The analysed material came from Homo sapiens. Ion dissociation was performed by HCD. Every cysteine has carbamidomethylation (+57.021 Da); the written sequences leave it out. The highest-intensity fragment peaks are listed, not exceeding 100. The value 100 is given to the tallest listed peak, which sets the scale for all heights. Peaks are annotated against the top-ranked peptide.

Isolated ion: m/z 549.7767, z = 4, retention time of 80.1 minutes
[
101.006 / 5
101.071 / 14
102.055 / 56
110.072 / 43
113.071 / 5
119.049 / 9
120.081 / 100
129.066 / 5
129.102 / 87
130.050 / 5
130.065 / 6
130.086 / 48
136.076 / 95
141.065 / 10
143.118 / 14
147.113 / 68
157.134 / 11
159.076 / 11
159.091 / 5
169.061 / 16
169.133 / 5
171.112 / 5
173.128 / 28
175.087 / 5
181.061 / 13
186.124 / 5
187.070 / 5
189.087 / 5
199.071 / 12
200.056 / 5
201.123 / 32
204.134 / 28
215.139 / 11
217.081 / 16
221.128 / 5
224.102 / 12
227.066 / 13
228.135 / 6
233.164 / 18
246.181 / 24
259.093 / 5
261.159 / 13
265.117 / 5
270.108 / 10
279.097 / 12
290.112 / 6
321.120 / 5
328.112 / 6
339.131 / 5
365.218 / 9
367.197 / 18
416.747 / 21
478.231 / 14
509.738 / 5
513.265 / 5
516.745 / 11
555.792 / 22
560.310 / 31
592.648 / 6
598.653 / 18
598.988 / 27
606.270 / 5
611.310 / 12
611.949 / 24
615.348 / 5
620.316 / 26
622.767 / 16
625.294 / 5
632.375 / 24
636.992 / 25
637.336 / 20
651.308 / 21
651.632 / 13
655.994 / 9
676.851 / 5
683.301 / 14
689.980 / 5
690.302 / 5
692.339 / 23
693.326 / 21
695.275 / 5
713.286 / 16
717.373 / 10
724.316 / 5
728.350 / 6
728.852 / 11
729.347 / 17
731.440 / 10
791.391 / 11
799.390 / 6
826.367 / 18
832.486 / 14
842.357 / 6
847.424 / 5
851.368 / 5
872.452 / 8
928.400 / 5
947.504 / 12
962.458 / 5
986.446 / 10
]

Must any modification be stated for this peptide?
No, none to report.

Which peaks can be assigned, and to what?
a1 (102.055) | y1-H2O (129.102) | y1-NH3 (130.086) | immonium Y (136.076) | y1 (147.113) | a2 (159.076) | b2-H2O (169.061) | b2 (187.070) | y2 (246.181) | b3-H2O (270.108) | y7^2+ (416.747) | y9^2+ (555.792) | y14^3+ (560.310) | y15^3+ (598.653) | y15^3+ 13C (598.988) | y10-H2O^2+ (611.310) | y5-NH3 (615.348) | y10^2+ (620.316) | b11^2+ (625.294) | y5 (632.375) | y16^3+ (636.992) | y11^2+ (676.851) | b7-H2O (713.286) | b13-H2O^2+ (724.316) | y6 (731.440) | b8-H2O (826.367) | y7 (832.486) | y8 (947.504)

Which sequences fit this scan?
* EGTDDGRLLEYDTVTREVK 0.99

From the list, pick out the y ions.
y1, y2, y5, y6, y7, y8, y9, y10, y11, y14, y15 and y16.

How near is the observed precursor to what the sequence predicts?
m/z (calc) = 549.7749; error = +3.2 ppm.

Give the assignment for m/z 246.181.
You are looking at y2 at m/z 246.181, which corresponds to the last 2 residues (VK), charge 1+.